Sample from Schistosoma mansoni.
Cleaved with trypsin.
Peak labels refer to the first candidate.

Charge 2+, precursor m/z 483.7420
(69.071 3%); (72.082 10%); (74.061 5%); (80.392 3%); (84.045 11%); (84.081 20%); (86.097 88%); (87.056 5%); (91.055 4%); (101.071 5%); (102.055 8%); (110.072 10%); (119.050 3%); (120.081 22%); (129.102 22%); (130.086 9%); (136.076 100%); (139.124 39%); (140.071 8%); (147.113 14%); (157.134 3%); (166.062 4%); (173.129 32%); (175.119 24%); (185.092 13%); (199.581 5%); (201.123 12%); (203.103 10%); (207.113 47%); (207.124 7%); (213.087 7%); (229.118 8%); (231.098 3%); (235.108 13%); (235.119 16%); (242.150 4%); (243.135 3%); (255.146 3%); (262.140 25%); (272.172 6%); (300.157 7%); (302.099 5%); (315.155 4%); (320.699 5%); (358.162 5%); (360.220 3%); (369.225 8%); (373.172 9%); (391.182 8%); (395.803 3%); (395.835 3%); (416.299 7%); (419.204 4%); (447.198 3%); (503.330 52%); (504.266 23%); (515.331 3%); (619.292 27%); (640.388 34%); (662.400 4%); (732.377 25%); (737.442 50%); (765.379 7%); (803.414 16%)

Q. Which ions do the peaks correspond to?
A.
* 147.113 = y1
* 262.140 = y2
* 391.182 = y3
* 504.266 = y4
* 619.292 = y5
* 732.377 = y6
* 803.414 = y7
* 235.108 = b2
* 129.102 = y1-H2O
* 130.086 = y1-NH3
* 373.172 = y3-H2O
* 207.113 = a2
* 201.123 = int ID-CO
* 229.118 = int ID
* 243.135 = int LE
* 300.157 = int AID
* 358.162 = int DLE
* 84.045 = immonium E-H2O
* 84.081 = immonium K-NH3
* 86.097 = immonium L/I
* 102.055 = immonium E
* 136.076 = immonium Y

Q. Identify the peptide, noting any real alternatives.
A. YAIDLEDK
Assignment confidence: almost certain
Lower-ranked matches: none found

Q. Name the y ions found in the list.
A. y1, y2, y3, y4, y5, y6 and y7.